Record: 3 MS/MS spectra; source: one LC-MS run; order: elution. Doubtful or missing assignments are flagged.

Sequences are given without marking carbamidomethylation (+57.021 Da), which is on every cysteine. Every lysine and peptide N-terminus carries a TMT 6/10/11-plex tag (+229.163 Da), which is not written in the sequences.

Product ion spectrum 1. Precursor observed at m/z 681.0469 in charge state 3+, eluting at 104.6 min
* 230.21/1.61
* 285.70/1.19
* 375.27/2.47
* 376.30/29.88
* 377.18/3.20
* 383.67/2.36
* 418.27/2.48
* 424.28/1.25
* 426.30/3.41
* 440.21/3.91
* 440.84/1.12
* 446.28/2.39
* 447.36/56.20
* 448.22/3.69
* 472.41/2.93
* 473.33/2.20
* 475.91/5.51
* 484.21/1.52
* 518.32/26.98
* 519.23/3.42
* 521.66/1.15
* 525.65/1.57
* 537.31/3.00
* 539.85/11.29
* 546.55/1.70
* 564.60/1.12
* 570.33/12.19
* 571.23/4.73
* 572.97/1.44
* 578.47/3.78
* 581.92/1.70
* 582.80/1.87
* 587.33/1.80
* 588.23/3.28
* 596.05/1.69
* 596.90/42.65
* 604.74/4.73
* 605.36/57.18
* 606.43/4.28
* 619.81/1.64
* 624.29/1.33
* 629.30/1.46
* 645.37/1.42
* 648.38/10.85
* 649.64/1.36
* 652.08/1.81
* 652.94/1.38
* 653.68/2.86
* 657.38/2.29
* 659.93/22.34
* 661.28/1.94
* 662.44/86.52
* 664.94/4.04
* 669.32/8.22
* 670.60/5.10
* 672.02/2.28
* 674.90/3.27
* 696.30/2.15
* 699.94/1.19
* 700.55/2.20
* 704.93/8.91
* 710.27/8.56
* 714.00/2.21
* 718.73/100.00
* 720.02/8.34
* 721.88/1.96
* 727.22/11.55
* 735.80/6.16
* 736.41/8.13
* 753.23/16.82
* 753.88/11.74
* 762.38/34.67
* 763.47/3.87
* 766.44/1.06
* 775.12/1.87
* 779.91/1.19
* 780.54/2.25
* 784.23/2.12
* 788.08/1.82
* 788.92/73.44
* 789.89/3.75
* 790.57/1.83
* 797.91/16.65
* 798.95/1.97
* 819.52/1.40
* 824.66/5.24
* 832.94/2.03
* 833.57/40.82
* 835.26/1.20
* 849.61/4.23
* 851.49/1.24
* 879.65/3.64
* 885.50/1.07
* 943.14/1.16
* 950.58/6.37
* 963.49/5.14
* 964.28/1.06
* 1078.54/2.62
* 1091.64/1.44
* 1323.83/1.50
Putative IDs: {"GHLN(+0.98)NIAQNMLSAAK": "tentative, 60%", "GHLNN(+0.98)IAQNMLSAAK": "doubtful, 35%"}
Localization is not certain.
Measured neutral mass: 2040.119 Da
Peaks accounted for for the first candidate: 718.73 = b11 2+ or y5 | 662.44 = b10 2+ | 788.92 = b13-H2O 2+ | 605.36 = y4 | 447.36 = y2 | 596.90 = b9 2+ | 833.57 = b14 2+ | 762.38 = b12 2+ | 376.30 = y1 | 518.32 = y3 | 753.23 = y12 2+ | 797.91 = b13 2+ | 753.88 = b12-NH3 2+ or b12-H2O 2+ | 539.85 = b8 2+ | 710.27 = b11-H2O 2+ or b11-NH3 2+ | 950.58 = b7 | 475.91 = b7 2+ | 963.49 = y7 | 606.43 = y4 isotope | 849.61 = y6 | 448.22 = y2 isotope | 879.65 = b6 | 519.23 = y3 isotope | 377.18 = y1 isotope | 1078.54 = b8 | 700.55 = y5-H2O | 1091.64 = y8

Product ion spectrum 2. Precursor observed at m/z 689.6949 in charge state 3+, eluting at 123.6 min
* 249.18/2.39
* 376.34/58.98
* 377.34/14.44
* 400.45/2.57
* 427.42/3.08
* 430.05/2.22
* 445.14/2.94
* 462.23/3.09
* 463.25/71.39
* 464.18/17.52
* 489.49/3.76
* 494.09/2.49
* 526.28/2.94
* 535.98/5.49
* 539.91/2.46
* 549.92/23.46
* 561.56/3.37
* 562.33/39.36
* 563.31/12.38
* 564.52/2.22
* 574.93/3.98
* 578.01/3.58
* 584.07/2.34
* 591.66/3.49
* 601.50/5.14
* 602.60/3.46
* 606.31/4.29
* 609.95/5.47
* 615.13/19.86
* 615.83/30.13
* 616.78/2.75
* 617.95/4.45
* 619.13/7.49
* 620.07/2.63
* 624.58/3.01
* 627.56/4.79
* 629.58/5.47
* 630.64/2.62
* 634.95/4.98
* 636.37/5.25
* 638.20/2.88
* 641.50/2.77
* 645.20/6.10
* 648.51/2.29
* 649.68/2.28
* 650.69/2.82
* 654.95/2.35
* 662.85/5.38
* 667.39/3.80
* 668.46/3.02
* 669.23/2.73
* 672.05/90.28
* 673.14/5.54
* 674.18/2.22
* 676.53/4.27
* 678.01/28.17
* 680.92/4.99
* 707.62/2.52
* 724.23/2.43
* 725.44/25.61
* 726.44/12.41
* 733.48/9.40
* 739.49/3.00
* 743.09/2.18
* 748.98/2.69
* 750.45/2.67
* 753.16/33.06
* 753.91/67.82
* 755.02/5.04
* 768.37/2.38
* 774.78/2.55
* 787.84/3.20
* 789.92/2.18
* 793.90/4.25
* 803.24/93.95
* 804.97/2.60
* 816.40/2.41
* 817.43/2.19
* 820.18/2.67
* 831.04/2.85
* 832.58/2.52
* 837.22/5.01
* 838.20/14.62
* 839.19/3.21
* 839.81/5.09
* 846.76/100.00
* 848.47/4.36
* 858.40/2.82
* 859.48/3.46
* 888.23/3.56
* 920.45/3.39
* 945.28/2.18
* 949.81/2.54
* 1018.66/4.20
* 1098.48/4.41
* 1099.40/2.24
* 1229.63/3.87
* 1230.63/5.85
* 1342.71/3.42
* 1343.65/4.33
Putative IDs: {"NCDPN(+0.98)GPLMLYVSK": "leaning, 65%", "N(+0.98)CDPNGPLMLYVSK": "doubtful, 30%"}
Localization is not certain.
Measured neutral mass: 2066.063 Da
Peaks accounted for for the first candidate: 846.76 = b13 2+ | 803.24 = b12 2+ | 672.05 = b10 2+ | 463.25 = y2 | 376.34 = y1 | 562.33 = y3 | 753.16 = b11 2+ | 725.44 = y4 | 549.92 = b8 2+ | 615.13 = b9 2+ | 464.18 = y2 isotope | 838.20 = y5 or b13-NH3 2+ | 377.34 = y1 isotope | 726.44 = y4 isotope | 563.31 = y3 isotope | 1098.48 = b8 | 1229.63 = b9 | 888.23 = b6 | 1342.71 = b10 | 1099.40 = b8 isotope

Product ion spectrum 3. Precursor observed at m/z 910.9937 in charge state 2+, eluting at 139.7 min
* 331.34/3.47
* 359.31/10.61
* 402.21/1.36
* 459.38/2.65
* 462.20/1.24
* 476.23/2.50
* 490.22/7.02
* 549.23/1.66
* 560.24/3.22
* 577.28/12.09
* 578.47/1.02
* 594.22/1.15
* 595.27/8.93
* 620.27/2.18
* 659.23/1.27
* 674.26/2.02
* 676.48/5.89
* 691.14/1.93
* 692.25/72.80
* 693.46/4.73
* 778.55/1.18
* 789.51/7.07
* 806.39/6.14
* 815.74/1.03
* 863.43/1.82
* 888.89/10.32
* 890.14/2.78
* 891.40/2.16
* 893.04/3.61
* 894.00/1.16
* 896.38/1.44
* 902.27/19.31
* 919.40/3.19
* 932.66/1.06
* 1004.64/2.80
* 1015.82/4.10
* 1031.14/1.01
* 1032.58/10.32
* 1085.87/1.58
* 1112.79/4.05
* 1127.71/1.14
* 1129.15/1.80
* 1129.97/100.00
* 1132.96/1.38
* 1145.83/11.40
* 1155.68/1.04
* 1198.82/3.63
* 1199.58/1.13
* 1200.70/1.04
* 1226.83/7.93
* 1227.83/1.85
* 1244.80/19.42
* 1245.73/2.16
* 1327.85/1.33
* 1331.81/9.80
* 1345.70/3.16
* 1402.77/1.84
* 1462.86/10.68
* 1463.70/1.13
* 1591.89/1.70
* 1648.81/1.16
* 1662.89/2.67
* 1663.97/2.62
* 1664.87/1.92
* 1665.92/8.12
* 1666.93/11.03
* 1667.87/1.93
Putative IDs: {"EMSN(+0.98)NLLLVTGPFR": "fairly confident, 85%", "EMSNN(+0.98)LLLVTGPFR": "doubtful, 5%"}
Localization is not certain.
Bonds covered: 9 of 13; Measured neutral mass: 1819.973 Da
Peaks accounted for for the first candidate: 1129.97 = y10 | 692.25 = b4 | 1244.80 = y11 or b9 | 902.27 = prec-H2O 2+ | 577.28 = b3 or y5 | 1145.83 = b8 | 1462.86 = y13 | 359.31 = b1 | 1032.58 = b7 | 1331.81 = y12 | 490.22 = b2 | 806.39 = b5 | 676.48 = y6 | 1015.82 = y9 | 1112.79 = y10-NH3 | 331.34 = a1 | 919.40 = b6 | 1345.70 = b10 | 1004.64 = a7 | 459.38 = y4-NH3 | 476.23 = y4 | 891.40 = a6 | 674.26 = b4-H2O | 1402.77 = b11 | 1127.71 = b8-H2O | 1463.70 = y13 isotope

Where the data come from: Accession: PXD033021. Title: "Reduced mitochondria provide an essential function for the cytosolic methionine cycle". Source species: Paratrimastix pyriformis. Experimental condition: material: cells; tmt channels: differential centrifugation subcellular fractions (LOPIT). enzyme=trypsin. MS/MS on Orbitrap Fusion, fragmentation by CID. Fragment masses are of low resolution, good to about 0.5 m/z.